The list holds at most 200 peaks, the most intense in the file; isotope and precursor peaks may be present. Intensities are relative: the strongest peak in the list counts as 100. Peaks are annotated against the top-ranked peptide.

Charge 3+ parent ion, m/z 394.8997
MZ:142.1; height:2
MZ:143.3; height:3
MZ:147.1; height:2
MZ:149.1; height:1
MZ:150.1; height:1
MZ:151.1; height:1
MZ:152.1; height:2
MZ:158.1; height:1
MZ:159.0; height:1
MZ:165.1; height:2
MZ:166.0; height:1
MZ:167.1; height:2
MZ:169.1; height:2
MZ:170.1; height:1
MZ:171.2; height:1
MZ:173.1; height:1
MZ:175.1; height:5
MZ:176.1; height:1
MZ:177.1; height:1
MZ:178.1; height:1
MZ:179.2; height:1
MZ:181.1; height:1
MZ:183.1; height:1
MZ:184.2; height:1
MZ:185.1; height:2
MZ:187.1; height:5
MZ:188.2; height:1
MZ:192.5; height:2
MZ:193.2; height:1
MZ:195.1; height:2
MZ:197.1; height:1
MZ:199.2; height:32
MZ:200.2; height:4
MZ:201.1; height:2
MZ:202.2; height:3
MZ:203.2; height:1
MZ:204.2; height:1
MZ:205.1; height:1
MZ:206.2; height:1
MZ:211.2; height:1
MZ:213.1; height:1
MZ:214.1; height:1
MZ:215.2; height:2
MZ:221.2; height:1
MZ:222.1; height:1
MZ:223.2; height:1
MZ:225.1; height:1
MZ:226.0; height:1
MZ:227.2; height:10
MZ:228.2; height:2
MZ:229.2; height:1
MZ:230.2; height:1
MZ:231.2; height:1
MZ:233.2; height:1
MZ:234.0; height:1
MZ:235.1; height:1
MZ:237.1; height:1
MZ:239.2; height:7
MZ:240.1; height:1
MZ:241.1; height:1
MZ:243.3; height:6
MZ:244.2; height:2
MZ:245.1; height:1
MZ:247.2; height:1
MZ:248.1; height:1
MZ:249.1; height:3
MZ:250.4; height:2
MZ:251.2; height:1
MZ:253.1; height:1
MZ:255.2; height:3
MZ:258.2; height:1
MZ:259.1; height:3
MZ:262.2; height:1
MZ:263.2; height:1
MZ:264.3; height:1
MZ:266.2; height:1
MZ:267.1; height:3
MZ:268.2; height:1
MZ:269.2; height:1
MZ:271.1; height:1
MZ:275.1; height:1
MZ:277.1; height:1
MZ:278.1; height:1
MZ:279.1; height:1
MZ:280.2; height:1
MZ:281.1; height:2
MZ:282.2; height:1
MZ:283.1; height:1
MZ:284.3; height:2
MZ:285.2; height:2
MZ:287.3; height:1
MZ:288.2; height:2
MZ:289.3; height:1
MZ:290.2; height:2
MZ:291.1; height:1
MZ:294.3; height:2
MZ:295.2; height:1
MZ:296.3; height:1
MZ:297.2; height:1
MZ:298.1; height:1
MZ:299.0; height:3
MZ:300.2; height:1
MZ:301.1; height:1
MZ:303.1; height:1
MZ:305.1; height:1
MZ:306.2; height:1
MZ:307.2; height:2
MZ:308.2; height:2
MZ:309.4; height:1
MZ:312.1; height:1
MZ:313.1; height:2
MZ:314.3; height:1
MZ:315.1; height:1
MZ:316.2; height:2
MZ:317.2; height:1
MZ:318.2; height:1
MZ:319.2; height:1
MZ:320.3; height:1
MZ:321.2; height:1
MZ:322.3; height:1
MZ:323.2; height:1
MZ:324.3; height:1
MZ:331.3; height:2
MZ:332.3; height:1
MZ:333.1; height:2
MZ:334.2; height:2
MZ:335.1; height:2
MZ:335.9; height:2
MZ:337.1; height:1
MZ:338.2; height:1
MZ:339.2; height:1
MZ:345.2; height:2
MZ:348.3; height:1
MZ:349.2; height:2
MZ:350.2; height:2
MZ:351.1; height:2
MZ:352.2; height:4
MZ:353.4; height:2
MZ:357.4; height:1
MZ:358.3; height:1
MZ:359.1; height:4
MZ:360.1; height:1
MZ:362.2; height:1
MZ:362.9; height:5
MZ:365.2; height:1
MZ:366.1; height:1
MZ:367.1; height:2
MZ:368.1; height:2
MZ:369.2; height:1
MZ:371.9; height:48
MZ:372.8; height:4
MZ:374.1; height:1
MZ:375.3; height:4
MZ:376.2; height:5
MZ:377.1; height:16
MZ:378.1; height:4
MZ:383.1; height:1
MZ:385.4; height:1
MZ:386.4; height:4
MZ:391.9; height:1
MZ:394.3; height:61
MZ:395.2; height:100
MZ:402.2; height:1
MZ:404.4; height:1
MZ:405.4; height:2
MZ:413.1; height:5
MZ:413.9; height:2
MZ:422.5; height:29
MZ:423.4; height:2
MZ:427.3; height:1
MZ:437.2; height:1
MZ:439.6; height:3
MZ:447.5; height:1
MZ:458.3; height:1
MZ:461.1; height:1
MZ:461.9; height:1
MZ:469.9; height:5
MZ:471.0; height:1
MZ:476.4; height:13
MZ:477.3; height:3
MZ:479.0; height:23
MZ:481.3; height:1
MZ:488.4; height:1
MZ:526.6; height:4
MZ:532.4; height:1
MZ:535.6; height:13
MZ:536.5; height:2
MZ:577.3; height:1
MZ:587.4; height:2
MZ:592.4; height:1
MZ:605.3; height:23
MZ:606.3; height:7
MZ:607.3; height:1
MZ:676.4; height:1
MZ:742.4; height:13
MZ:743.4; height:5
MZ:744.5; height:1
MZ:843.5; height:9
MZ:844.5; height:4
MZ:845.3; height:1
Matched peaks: y1 +R = 175.1; y2 +I = 288.2; y3 +S = 375.3; y4 +T = 476.4; y5 +E = 605.3; y6 +H = 742.4; y6++ = 371.9; y7 +T = 843.5; y7++ = 422.5; y8++ +L = 479.0; y9++ +L = 535.6; b2 +LL = 227.2; y6-H2O++ = 362.9; y8-H2O++ = 469.9; a2 = 199.2; y4 iso1 = 477.3; y5 iso1 = 606.3; y6 iso1 = 743.4; y7 iso1 = 844.5
Assignment: LLLTHETSIR, 99%
Modified residues: none; Elemental formula: C52H91N15O16; Mass error: +0.4 ppm; Bonds covered: 9 of 9; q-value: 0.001; Cleavage: one end was not made by the enzyme; Residues whose order the peaks leave open: none

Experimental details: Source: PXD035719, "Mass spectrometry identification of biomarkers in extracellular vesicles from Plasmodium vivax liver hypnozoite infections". Sample conditions: material: plasma extracellular vesicles. The proteins underwent trypsin digestion. The instrument was Orbitrap Fusion Lumos, and the fragmentation method was HCD. Fragments were measured at unit resolution, so match them within 0.5 m/z.